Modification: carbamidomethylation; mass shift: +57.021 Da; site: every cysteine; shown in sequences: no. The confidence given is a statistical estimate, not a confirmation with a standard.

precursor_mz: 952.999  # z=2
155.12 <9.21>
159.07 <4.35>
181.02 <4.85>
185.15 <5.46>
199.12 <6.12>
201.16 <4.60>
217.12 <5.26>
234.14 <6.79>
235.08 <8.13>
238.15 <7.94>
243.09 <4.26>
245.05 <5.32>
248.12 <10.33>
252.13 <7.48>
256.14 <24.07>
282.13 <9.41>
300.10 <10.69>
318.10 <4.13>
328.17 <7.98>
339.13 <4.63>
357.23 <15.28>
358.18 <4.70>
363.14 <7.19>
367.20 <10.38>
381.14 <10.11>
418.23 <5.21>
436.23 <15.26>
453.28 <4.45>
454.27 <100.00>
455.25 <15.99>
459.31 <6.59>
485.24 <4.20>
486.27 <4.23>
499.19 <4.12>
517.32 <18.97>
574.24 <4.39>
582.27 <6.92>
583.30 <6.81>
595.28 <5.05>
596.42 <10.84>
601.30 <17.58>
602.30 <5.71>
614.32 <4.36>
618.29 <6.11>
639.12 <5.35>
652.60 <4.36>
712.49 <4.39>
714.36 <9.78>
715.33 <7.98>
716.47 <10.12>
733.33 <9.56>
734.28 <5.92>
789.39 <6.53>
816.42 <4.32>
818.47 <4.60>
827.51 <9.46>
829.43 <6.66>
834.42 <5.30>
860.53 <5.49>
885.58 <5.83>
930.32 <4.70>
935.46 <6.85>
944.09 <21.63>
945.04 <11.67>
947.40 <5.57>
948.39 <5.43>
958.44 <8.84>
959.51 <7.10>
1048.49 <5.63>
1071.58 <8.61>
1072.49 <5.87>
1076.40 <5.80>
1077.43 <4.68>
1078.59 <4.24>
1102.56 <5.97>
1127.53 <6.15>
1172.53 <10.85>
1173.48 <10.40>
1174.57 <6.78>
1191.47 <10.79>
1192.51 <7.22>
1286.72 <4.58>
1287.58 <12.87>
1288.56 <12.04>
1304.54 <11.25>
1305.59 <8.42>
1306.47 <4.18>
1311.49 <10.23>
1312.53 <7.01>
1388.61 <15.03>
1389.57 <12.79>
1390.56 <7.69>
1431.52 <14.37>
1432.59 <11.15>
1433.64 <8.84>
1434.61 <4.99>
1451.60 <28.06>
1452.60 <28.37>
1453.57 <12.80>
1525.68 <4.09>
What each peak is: 155.12 = y1 +K[Label:13C(6)15N(2)] | 256.14 = y2 +T | 357.23 = y3 +T | 454.27 = y4 +P | 601.30 = y5 +F | 714.36 = y6 +L | 829.43 = y7 +D | 958.44 = y8 +E | 1071.58 = y9 +L | 1172.53 = y10 +T | 1287.58 = y11 +D | 1388.61 = y12 +T | 827.51 = y14 2+ +EK[Label:13C(6)15N(2)] | 252.13 = b2 +K[Label:13C(6)15N(2)]D | 381.14 = b3 +E | 517.32 = b4 +K[Label:13C(6)15N(2)] | 618.29 = b5 +T | 733.33 = b6 +D | 834.42 = b7 +T | 947.40 = b8 +L | 1076.40 = b9 +E | 1191.47 = b10 +D | 596.42 = b10 2+ | 1304.54 = b11 +L | 1451.60 = b12 +F | 238.15 = y2-H2O | 339.13 = y3-H2O | 436.23 = y4-H2O | 234.14 = b2-H2O | 235.08 = b2-NH3 | 363.14 = b3-H2O | 499.19 = b4-H2O | 816.42 = b7-H2O | 930.32 = b8-NH3 | 1286.72 = b11-H2O | 1048.49 = a9 | 944.09 = precursor-H2O 2+ | 358.18 = y3 M+1 | 455.25 = y4 M+1 | 602.30 = y5 M+1 | 734.28 = b6 M+1 | 1072.49 = y9 M+1 | 1077.43 = b9 M+1 | 1192.51 = b10 M+1 | 1288.56 = y11 M+1 | 1305.59 = b11 M+1 | 1389.57 = y12 M+1 | 1452.60 = b12 M+1
Best hit: K[Label:13C(6)15N(2)]DEK[Label:13C(6)15N(2)]TDTLEDLFPTTK[Label:13C(6)15N(2)] - confident, 99%
Calculated mass: 1903.9841 Da | Share of listed intensity explained: 63% | Backbone bonds with an ion: 14 of 15

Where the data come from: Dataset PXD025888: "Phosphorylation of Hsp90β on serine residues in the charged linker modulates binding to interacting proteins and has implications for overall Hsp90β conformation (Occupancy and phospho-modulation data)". Material from Homo sapiens was analysed. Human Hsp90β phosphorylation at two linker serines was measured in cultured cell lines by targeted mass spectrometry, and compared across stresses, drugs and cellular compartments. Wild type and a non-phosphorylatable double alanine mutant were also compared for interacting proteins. The peptides were measured on Orbitrap Fusion. Fragment m/z values are accurate only to about 0.5.